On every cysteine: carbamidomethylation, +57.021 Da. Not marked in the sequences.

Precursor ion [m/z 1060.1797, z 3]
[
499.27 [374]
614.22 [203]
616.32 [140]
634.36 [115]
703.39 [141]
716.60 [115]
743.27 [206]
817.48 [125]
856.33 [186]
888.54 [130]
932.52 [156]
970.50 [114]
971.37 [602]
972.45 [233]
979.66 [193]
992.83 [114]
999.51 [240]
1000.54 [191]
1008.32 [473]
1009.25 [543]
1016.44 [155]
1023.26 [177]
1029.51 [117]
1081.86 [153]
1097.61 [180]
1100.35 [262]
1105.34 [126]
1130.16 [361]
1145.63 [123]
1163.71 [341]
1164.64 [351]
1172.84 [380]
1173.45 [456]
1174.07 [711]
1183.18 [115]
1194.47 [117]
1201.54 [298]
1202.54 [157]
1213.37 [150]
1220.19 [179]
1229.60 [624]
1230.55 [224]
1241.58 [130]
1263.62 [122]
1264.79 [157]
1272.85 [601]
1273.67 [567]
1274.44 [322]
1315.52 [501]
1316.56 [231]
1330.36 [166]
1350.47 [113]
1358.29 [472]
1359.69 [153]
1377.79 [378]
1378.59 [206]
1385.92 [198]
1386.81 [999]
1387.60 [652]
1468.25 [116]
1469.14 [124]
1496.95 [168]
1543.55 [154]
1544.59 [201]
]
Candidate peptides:
  DAGYGGLSLSIEGPSK[+4.0251]VDINTEDLEDGTCR[+6.0201] [99%]
Formula: C125[13C]6H206[2H]4N36O53S
Precursor error: +4.9 ppm
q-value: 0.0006
Protein: Filamin-A (FLNA, P21333)
Precursor neutral mass: 3177.517 Da
Residues whose order the peaks leave open: D1-A2, G6-L7, S10-E12, G13-V17, D18-I19, G27-R30
Peaks accounted for: 499.27 y4; 614.22 y5 +D; 743.27 y6 +E; 856.33 y7 +L; 971.37 y8 +D; 1100.35 y9 +E; 1201.54 y10 +T; 1315.52 y11 +N; 1543.55 y13 +DI; 1008.32 y18²⁺; 1173.45 y21²⁺ +SIE; 1229.60 y22²⁺ +L; 1272.85 y23²⁺ +S; 1358.29 y25²⁺ +GL; 1386.81 y26²⁺ +G; 1468.25 y27²⁺ +Y; 1496.95 y28²⁺ +G; 634.36 b7; 932.52 b19²⁺; 999.51 y18-H2O²⁺; 616.32 b7-H2O; 1145.63 b12-H2O; 972.45 y8 13C; 1316.56 y11 13C

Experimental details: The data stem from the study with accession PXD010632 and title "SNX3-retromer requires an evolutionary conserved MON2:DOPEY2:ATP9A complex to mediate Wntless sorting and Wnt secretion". The sample originates from Homo sapiens. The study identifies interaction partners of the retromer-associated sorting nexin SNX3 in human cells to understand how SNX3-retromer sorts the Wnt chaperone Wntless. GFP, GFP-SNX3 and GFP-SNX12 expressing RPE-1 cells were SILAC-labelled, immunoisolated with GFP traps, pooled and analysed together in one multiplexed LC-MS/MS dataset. Recorded for this sample: strain: RPE-1; material: cell lysate; extract: GFP nanotrap immunoprecipitation; silac channels: GFP (light), GFP-SNX3 (medium), GFP-SNX12 (heavy). Digestion of the proteins employed trypsin. Acquisition: CID on LTQ Orbitrap Velos. Fragments were measured at unit resolution, so match them within 0.5 m/z.